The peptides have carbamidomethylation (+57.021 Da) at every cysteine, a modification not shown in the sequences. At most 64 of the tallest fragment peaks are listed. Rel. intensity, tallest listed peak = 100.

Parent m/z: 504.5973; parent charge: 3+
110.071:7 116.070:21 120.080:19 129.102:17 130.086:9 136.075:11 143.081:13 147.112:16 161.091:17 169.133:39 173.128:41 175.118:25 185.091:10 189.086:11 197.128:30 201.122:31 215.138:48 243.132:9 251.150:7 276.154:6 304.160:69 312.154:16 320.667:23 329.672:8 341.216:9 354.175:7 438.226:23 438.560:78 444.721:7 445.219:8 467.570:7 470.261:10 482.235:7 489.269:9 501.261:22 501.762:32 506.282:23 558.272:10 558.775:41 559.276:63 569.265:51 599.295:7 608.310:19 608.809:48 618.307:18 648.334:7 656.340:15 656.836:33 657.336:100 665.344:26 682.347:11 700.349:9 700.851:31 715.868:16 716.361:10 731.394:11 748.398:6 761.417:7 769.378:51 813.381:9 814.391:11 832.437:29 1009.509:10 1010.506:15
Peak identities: no ion series assigned
Proposed peptide: unknown
Observed mass: 1510.770 Da

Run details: The sample: organism: Synechococcus; treatment: cyanophage infection. The proteins had been digested by trypsin. The instrument in this experiment was Q Exactive; ions were fragmented by HCD.